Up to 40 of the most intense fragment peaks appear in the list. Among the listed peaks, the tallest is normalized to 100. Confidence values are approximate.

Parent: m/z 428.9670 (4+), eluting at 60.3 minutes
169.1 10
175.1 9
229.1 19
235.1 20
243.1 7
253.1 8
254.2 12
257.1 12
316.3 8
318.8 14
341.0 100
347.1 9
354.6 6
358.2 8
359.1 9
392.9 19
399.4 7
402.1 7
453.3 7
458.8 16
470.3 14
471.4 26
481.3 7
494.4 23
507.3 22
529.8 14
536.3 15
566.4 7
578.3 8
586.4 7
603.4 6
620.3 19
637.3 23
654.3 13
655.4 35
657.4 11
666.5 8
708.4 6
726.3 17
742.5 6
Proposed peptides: {"DHISTTAAYVPHTSGR": 0.99}
Elemental formula: C73H113N23O25
Calculated monoisotopic mass: 1711.8278 Da
Precursor mass error: +6.5 ppm
Matched intensity: 36%
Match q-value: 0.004
Residues the ladder does not order: D1-H2, I3-S4, Y9-V10, P11-G15
Annotation: {"175.1": "y1", "235.1": "b2-H2O", "253.1": "b2", "399.4": "b8++", "453.3": "b4", "458.8": "y8++", "494.4": "y9++", "529.8": "y10++", "536.3": "b5-H2O", "637.3": "b6-H2O or y6-NH3", "654.3": "y6", "655.4": "b6", "708.4": "b7-H2O", "726.3": "b7"}

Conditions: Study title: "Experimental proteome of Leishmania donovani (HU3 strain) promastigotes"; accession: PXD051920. Sample from Leishmania donovani. Experimental condition: strain: HU3; material: promastigote cells; time: mid-logarithmic growth phase; medium: RPMI with 10% fetal bovine serum and hemin. Protease: trypsin. Spectra were acquired on LTQ Orbitrap Velos. Fragment m/z values are accurate only to about 0.5.